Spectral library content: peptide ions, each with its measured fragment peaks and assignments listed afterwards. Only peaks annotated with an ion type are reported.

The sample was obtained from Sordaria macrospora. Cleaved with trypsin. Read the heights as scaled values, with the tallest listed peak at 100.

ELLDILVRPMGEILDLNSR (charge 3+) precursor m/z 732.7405
1) 175.119	7 "y1"
2) 187.072	7 "int. GE"
3) 201.124	9 "int. LD-CO"
4) 215.139	100 "a2"
5) 225.124	9 "b2-H2O"
6) 229.118	26 "int. LD"
7) 243.134	46 "b2"
8) 338.206	18 "b3-H2O"
9) 342.201	8 "int. LLD"
10) 407.229	9 "y7-NH3++"
11) 453.234	42 "b4-H2O"
12) 471.242	28 "b4"
13) 489.279	55 "y4"
14) 566.313	7 "b5-H2O"
15) 604.301	26 "y5"
16) 700.872	7 "y12++"
17) 717.389	22 "y6"
18) 750.412	7 "y13++"
19) 921.004	17 "y16++"
20) 1244.614	48 "y11"
21) 1612.880	61 "y14"
Match probability: 99%

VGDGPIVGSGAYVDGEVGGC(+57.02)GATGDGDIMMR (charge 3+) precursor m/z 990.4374
1) 218.059	5 "int. GC(+57.02)"
2) 268.167	6 "int. GPI"
3) 272.125	5 "b3"
4) 275.080	7 "int. GGC(+57.02)"
5) 289.096	6 "int. C(+57.02)GA"
6) 302.099	12 "int. DGE"
7) 306.160	19 "y2"
8) 367.235	8 "int. GPIV"
9) 401.167	7 "int. VDGE"
10) 437.199	37 "y3"
11) 511.287	12 "a6"
12) 521.270	9 "b6-H2O"
13) 539.285	27 "b6"
14) 550.284	43 "y4"
15) 610.359	10 "a7"
16) 620.338	13 "b7-H2O"
17) 638.352	39 "b7"
18) 665.312	8 "y5"
19) 722.332	67 "y6"
20) 837.354	23 "y7"
21) 892.450	7 "b11-H2O"
22) 894.382	95 "y8"
23) 910.462	19 "b11"
24) 978.411	4 "y9-NH3"
25) 995.429	100 "y9"
26) 1055.505	10 "b12-H2O"
27) 1066.461	26 "y10"
28) 1073.527	28 "b12"
29) 1105.473	7 "y11-H2O"
30) 1123.487	83 "y11"
31) 1172.588	26 "b13"
32) 1283.512	10 "y12"
33) 1287.615	5 "b14"
34) 1340.546	26 "y13"
35) 1380.537	5 "y14-NH3"
36) 1397.557	84 "y14"
37) 1473.685	28 "b16"
38) 1496.615	7 "y15"
Match probability: 99%